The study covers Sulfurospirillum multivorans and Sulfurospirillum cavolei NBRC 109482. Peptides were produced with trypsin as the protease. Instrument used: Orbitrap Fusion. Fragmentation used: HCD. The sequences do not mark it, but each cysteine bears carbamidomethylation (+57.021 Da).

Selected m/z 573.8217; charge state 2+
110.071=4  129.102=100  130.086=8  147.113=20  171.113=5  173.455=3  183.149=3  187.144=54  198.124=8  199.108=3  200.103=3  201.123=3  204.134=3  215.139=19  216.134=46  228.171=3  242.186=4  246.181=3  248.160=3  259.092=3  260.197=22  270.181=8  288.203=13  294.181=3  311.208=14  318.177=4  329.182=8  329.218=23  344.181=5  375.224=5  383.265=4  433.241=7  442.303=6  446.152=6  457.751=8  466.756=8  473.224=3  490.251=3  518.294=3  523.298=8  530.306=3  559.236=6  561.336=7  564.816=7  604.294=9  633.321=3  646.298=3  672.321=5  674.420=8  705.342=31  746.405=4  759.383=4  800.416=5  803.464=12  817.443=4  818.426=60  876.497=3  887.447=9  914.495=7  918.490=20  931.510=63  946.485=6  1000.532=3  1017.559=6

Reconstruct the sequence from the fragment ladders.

The uncharged mass of the precursor at m/z 573.8217 (2+) is 1145.629 Da.

Reading from the C-terminal end, the y series starts at water plus a proton (19.018):
y1 147.113: +128.095 = K
y2 260.197: +113.084 = L/I
y3 375.224: +115.027 = D
y4 490.251: +115.027 = D
y5 604.294: +114.043 = N
y6 705.342: +101.048 = T
y7 818.426: +113.084 = L/I
y8 931.510: +113.084 = L/I
Remaining mass between the last y ion and MH+: 215.13 = a gap (could be K + S, in either order)

b series read N-terminus first; origin at a proton (1.007):
b2 216.134: +215.127 = a gap (could be K + S, in either order)
b3 329.218: +113.084 = L/I
b4 442.303: +113.085 = L/I
b(n) 887.447: +445.144 = a stretch that the mass alone does not identify
b(n) 1000.532: +113.085 = L/I
From the last b ion to the whole peptide (MH+, less water): 128.09 = K

Putting the steps together: <215.127>LLTNDDLK. This is not a full sequence. L is written for L/I.

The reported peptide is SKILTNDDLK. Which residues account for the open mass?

SK weighs 215.127, for the gap of 215.127.
The whole peptide comes to 1145.629 Da, against 1145.629 measured.

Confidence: secure
Peak assignments:
129.102  y1-H2O
130.086  y1-NH3
147.113  y1
187.144  internal-LT-CO
198.124  b2-H2O
199.108  b2-NH3
215.139  internal-LT
216.134  b2
242.186  y2-H2O
260.197  y2
311.208  b3-H2O
329.182  internal-LTN
329.218  b3
375.224  y3
442.303  b4
446.152  internal-TNDD
473.224  y4-NH3
490.251  y4
530.306  y9++
564.816  p-H2O++
604.294  y5
705.342  y6
800.416  y7-H2O
818.426  y7
887.447  b8
931.510  y8
1000.532  b9